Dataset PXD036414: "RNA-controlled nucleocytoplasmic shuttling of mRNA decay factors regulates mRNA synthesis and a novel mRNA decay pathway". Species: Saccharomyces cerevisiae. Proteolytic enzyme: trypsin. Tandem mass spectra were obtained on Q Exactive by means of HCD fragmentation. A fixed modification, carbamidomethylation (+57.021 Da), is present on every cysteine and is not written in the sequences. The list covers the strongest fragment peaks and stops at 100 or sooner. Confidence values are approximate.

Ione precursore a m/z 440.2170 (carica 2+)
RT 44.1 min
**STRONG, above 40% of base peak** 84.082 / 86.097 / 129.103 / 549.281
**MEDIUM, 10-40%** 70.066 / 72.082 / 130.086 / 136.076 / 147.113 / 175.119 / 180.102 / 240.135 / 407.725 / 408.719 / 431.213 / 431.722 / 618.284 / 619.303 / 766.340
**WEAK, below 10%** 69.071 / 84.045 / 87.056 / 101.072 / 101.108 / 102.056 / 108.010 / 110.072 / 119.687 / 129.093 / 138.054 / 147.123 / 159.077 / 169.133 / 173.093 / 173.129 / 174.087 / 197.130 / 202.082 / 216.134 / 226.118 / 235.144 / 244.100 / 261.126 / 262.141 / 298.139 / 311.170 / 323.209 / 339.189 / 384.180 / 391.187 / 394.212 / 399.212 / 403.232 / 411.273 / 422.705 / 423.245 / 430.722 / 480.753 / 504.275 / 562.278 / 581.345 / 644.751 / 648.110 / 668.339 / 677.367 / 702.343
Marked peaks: 84.045 [Q-NH3 immonium]; 84.082 [K-NH3 immonium]; 86.097 [L/I immonium]; 101.072 [Q immonium]; 101.108 [K immonium]; 129.103 [y1-H2O]; 130.086 [y1-NH3]; 147.113 [y1]; 197.130 [b2-CH4SO]; 261.126 [b2]; 403.232 [y4]; 431.213 [precursor-H2O²⁺]; 504.275 [y5]; 619.303 [y6]; 702.343 [y7-CH4SO]; 766.340 [y7]
Call: IM(+15.99)DTAGQK (secure)
Chemical formula: C35H62N10O14S
Monoisotopic mass: 878.4168 Da
Mass error: +3.0 ppm
Cleavages seen: 5 of 7
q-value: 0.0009
Residues the ladder does not order: A5-Q7